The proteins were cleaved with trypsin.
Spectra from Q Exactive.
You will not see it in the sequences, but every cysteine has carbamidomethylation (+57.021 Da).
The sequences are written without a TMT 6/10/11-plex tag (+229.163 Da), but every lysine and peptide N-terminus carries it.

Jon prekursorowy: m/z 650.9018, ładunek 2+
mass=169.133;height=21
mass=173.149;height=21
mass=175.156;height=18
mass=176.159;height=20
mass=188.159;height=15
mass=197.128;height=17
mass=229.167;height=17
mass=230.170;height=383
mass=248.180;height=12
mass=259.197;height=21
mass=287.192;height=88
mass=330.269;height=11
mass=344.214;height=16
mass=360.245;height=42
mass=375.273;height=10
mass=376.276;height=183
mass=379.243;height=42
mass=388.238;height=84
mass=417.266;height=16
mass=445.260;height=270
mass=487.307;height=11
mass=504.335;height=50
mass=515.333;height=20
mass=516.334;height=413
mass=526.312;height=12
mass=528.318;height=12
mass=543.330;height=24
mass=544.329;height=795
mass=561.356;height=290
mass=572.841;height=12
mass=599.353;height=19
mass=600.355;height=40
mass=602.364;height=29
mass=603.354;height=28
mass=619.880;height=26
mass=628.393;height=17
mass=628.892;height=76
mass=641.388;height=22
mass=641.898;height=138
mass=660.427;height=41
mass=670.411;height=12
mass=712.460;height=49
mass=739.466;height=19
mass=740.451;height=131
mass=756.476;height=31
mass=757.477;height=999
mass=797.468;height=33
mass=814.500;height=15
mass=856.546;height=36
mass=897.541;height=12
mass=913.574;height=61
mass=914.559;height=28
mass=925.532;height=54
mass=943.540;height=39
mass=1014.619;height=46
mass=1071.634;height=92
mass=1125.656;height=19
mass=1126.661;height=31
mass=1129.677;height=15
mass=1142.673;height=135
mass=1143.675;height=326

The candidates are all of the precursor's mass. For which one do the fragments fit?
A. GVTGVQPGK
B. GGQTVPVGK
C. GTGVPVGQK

Answer: C (GTGVPVGQK). The matched b and y ions number 9 for A, 5 for B and 17 for C.

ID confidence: 0.99
Ion assignments: {"y1": 376.276, "y2": 504.335, "y3": 561.356, "y4": 660.427, "y5": 757.477, "y5++": 379.243, "y6": 856.546, "y7": 913.574, "y8": 1014.619, "b1": 287.192, "b2": 388.238, "b3": 445.260, "b4": 544.329, "b5": 641.388, "b6": 740.451, "b7": 797.468, "b8": 925.532, "y2-NH3": 487.307, "a1": 259.197, "a2": 360.245, "a3": 417.266, "a4": 516.334, "a6": 712.460, "a8": 897.541, "parent-H2O++": 641.898, "int VP-CO": 169.133, "int VP": 197.128, "whole tag": 230.170}